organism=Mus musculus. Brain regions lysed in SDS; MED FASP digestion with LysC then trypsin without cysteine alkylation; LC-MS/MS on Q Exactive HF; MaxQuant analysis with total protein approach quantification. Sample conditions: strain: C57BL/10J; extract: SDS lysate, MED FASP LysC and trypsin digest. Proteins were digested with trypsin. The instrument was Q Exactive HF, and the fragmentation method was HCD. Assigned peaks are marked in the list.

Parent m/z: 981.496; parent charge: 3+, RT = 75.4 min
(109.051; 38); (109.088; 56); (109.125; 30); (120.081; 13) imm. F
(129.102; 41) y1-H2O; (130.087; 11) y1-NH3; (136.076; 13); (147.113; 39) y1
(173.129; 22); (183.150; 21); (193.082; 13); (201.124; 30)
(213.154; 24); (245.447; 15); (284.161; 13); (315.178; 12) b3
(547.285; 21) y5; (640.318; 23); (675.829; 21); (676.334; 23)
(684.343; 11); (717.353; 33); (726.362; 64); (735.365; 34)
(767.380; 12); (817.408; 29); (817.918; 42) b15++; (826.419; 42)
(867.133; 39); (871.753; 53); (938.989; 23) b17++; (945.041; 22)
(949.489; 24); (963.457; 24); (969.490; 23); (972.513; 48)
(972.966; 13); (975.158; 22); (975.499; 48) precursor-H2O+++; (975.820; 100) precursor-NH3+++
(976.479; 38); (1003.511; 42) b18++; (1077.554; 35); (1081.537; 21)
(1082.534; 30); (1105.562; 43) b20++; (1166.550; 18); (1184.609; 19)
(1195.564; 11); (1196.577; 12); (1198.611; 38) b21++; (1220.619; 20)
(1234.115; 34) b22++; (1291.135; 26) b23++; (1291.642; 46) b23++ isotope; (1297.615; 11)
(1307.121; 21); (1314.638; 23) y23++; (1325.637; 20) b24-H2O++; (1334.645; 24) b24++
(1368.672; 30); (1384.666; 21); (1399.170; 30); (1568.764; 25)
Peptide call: ASRPIANPNPGFRQQLEEFGWANSQK
Confidence: strong, 90%
Mods: none
Elemental formula: C130H196N40O39
Calculated monoisotopic mass: 2941.4583 Da
Cleavages seen: 10 of 25
Protein: Dual specificity protein phosphatase 15 (Dusp15, Q8R4V2)
Species: Mus musculus
Residues whose order the peaks leave open: A1-R3, P4-Q15, L16-E17, F19-G20